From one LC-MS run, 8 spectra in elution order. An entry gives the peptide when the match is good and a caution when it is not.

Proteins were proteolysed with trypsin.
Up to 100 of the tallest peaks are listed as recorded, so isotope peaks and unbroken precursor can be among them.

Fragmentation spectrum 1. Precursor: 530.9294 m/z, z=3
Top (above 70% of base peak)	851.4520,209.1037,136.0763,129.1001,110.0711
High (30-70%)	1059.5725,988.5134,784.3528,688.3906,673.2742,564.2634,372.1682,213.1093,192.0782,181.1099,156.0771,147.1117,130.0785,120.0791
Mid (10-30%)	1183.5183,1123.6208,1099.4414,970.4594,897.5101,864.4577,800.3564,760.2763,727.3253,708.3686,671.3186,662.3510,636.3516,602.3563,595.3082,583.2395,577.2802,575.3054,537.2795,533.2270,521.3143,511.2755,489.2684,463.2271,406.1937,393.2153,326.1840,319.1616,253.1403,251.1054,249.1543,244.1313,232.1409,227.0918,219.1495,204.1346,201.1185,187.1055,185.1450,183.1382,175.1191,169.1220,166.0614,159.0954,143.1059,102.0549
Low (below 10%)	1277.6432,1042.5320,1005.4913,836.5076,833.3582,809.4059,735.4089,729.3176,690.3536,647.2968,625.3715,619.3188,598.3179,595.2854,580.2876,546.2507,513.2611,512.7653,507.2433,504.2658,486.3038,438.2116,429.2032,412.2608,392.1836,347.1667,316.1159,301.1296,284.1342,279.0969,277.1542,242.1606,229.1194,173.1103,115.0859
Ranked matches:
* HDPLLNDLDSQHGK picked at isotope +2: 30%
Ion assignments: 110.0711 [imm H], 147.1117 [y1], 187.1055 [y2-NH3], 204.1346 [y2], 463.2271 [b4], 507.2433 [y9²⁺], 671.3186 [y6], 690.3536 [b6]

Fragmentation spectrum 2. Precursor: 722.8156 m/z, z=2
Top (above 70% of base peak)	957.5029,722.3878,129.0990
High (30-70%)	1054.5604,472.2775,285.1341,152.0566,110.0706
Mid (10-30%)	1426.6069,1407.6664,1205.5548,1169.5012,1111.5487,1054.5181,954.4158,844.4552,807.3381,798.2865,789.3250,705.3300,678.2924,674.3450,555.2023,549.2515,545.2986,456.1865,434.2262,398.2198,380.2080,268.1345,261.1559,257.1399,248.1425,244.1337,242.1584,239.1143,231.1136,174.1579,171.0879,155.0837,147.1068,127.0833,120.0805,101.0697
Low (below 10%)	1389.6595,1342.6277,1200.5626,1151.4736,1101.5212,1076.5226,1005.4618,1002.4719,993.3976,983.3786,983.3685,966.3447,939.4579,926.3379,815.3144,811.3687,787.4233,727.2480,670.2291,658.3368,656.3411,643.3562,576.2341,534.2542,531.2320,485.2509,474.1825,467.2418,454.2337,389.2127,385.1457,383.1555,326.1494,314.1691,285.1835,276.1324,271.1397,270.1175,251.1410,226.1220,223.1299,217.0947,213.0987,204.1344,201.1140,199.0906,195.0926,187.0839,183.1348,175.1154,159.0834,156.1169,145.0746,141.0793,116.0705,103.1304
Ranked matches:
* QFNTFEEN(deam)GETK: 85%
Modified residues: deamidation on N8 | Calculated mass: 1443.6154 Da | Backbone bonds with an ion: 6 of 11 | Residues the ladder does not order: Q1-F2, N3-T4, G9-K12
Ion assignments: 101.0697 [a1], 120.0805 [imm F], 248.1425 [a2], 276.1324 [b2], 434.2262 [y4], 531.2320 [y5-H2O], 549.2515 [y5], 678.2924 [y6], 789.3250 [y7-H2O], 807.3381 [y7], 954.4158 [y8], 993.3976 [b8-H2O], 1151.4736 [y10-H2O], 1169.5012 [y10]

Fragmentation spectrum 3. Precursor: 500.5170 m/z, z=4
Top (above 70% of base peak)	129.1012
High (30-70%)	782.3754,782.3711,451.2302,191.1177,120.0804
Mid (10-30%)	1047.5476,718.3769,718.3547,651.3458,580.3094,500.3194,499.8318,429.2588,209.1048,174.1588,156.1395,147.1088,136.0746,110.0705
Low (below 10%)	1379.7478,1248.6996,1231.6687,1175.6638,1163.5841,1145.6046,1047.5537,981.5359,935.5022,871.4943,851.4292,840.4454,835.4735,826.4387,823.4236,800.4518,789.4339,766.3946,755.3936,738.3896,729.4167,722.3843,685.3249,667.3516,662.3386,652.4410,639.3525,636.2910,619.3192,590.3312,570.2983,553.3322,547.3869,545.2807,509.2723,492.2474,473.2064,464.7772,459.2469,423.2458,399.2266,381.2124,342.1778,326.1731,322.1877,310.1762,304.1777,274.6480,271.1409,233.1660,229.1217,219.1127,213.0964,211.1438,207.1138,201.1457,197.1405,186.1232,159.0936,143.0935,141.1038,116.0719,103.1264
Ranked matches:
* HALEPAFGKPDLAAAQAYK picked at isotope +1: 99%
Modified residues: none | Calculated mass: 1997.0371 Da | Backbone bonds with an ion: 14 of 18 | Residues the ladder does not order: H1-A2, G8-K9, P10-D11, Y18-K19
Ion assignments: 110.0705 [imm H], 120.0804 [imm F], 129.1012 [y1-H2O], 136.0746 [imm Y], 209.1048 [b2], 271.1409 [internal AAQ], 274.6480 [b5²⁺], 304.1777 [b3-H2O], 310.1762 [y2], 322.1877 [b3], 326.1731 [y6²⁺], 342.1778 [internal AAAQ], 381.2124 [y3], 451.2302 [b4], 492.2474 [y4-NH3], 509.2723 [y4], 580.3094 [y5], 619.3192 [b6], 651.3458 [y6], 722.3843 [y7], 738.3896 [a7], 766.3946 [b7], 835.4735 [y8], 1047.5476 [y10], 1163.5841 [b11], 1379.7478 [y13]

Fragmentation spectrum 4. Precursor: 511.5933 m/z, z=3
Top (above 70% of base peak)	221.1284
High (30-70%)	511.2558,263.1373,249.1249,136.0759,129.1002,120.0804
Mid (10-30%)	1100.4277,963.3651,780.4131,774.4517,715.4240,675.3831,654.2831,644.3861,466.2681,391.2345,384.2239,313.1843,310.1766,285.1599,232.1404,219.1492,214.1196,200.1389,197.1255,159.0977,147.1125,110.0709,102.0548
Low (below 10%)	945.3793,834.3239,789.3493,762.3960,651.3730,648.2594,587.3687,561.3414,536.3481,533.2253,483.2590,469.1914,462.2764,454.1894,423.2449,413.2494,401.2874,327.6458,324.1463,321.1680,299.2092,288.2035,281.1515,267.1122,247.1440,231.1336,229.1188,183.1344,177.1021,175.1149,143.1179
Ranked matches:
* TVHSNDYAGWLLR picked at isotope +1: 90%
Modified residues: none | Calculated mass: 1530.7579 Da | Backbone bonds with an ion: 6 of 12 | Residues the ladder does not order: T1-D6, L12-R13
Ion assignments: 110.0709 [imm H], 136.0759 [imm Y], 288.2035 [y2], 327.6458 [b6²⁺], 401.2874 [y3], 587.3687 [y4], 644.3861 [y5], 654.2831 [b6], 715.4240 [y6]

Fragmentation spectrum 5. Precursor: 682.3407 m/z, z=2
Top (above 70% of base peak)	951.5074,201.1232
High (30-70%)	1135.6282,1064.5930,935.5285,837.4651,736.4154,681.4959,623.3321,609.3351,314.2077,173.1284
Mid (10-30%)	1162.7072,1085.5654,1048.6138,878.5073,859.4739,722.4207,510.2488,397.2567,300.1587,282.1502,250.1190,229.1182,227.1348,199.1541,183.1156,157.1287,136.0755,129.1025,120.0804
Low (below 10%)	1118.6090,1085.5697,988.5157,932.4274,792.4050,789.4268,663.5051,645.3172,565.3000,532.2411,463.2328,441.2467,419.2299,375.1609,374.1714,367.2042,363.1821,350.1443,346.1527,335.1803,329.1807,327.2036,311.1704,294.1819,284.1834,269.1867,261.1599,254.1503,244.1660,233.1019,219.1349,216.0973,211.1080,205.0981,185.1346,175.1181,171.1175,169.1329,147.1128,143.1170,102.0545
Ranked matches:
* NYPEFSAIFFK picked at isotope +1: 75%
Ion assignments: 102.0545 [imm E], 120.0804 [imm F], 129.1025 [y1-H2O], 136.0755 [imm Y], 147.1128 [y1], 250.1190 [a2], 294.1819 [y2], 375.1609 [b3], 441.2467 [y3], 859.4739 [y7], 988.5157 [y8], 1085.5654 [y9]

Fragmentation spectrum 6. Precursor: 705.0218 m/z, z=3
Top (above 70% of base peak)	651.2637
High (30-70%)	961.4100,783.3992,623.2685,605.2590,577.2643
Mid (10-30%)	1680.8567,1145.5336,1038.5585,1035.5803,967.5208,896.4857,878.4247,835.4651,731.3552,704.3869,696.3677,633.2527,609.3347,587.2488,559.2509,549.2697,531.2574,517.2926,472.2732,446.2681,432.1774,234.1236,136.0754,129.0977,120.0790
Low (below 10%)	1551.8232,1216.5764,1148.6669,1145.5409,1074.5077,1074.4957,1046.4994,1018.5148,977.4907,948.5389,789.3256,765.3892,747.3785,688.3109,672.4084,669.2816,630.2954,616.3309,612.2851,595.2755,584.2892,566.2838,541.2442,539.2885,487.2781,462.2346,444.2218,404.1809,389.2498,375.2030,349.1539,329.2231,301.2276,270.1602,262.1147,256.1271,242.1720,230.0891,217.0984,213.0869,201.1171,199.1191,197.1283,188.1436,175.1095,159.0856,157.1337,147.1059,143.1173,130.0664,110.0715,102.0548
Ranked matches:
* LEM(ox)ENAQLEAALEWRHR picked at isotope +1: 40%
Ion assignments: 102.0548 [imm E], 110.0715 [imm H], 605.2590 [a5], 633.2527 [b5], 696.3677 [y11-NH3²⁺], 765.3892 [y5-H2O], 783.3992 [y5], 896.4857 [y6], 967.5208 [y7], 1038.5585 [y8]

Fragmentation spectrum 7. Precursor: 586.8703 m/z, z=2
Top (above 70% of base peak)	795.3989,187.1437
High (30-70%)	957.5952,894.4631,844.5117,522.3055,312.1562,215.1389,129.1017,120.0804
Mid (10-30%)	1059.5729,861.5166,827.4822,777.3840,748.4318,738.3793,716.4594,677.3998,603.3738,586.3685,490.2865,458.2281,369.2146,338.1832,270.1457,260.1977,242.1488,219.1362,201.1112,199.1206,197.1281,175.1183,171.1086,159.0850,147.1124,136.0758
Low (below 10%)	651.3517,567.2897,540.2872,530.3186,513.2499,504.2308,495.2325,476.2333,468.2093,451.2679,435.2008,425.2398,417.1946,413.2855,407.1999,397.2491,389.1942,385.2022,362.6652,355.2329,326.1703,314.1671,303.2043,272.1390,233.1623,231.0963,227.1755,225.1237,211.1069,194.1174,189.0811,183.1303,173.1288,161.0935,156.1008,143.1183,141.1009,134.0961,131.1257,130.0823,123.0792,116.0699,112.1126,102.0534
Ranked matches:
* TLIQLLTELK picked at isotope +1: 99%
Modified residues: none | Calculated mass: 1170.7224 Da | Backbone bonds with an ion: 7 of 9 | Residues the ladder does not order: T1-L2, T7-E8
Ion assignments: 102.0534 [imm E], 129.1017 [y1-H2O], 147.1124 [y1], 187.1437 [a2], 197.1281 [b2-H2O], 215.1389 [b2], 260.1977 [y2], 355.2329 [internal LIQ], 490.2865 [y4], 586.3685 [precursor²⁺], 603.3738 [y5], 716.4594 [y6], 827.4822 [y7-NH3], 844.5117 [y7], 957.5952 [y8]

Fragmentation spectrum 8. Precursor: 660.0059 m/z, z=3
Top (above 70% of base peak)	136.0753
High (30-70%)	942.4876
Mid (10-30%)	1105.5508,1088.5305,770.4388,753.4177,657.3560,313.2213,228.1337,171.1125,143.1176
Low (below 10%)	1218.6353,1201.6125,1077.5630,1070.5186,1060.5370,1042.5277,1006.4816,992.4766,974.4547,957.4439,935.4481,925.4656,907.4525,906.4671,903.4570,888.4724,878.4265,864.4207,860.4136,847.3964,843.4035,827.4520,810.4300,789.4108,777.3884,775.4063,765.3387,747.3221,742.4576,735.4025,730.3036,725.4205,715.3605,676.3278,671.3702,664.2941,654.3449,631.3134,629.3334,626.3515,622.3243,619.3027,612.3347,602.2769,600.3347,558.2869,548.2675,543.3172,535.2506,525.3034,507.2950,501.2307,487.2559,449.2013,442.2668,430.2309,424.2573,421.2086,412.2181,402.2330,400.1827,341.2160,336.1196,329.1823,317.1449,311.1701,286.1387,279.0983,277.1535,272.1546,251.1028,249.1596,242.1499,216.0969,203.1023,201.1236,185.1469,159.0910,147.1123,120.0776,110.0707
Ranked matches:
* SPM(ox)SSLQISNEKNLEPGK picked at isotope +3: 50%
* SP(ox)MSSLQISNEKNLEPGK picked at isotope +3: 5%
The fragments leave the site open.
Ion assignments (best match): 147.1123 [y1], 329.1823 [y6²⁺], 412.2181 [y4-H2O], 430.2309 [y4], 525.3034 [y5-H2O], 543.3172 [y5], 558.2869 [y10²⁺], 657.3560 [y6], 730.3036 [b7-NH3], 735.4025 [y13²⁺], 747.3221 [b7], 843.4035 [b8-NH3], 860.4136 [b8]